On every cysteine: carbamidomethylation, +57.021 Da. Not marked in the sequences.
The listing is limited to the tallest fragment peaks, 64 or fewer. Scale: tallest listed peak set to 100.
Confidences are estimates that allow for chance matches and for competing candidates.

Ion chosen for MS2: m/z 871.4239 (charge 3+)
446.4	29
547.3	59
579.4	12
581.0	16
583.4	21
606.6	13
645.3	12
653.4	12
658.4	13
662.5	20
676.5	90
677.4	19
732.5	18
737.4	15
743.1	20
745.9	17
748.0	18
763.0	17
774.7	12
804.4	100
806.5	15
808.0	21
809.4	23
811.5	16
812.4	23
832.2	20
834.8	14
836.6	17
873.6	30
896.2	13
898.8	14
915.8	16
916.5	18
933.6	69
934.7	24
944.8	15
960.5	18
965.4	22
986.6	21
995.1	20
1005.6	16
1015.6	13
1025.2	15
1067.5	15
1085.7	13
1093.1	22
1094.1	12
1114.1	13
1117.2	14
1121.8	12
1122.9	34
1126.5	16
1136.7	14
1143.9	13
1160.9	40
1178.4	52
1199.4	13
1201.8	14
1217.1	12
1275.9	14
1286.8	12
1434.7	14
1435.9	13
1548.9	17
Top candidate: EQLGPVTQEFWDNLEKETASLR, carrying a sodium ion in place of a proton (+21.982 Da) at an undetermined site
Confidence: good
Precursor neutral mass: 2611.250 Da
Ion assignments:
* 446.4 = y(4)
* 547.3 = y(5)
* 581.0 = y(10)^2+
* 676.5 = y(6)
* 677.4 = y(6) M+1
* 804.4 = y(7)
* 836.6 = b(8)-NH3
* 896.2 = b(15)-H2O^2+
* 916.5 = y(8)-NH3
* 933.6 = y(8)
* 934.7 = y(8) M+1
* 944.8 = y(15)^2+
* 995.1 = y(16)^2+
* 1093.1 = y(18)^2+
* 1121.8 = y(19)^2+
* 1160.9 = y(10)
* 1178.4 = y(20)^2+
* 1275.9 = y(11)
* 1434.7 = b(12)-H2O
* 1435.9 = b(12)-H2O M+1

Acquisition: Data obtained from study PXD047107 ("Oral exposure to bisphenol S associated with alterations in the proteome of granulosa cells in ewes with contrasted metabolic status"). The sample under study is from Ovis aries. The sample was digested using trypsin. These spectra were measured on LTQ Orbitrap Velos. Fragment m/z values are accurate only to about 0.5.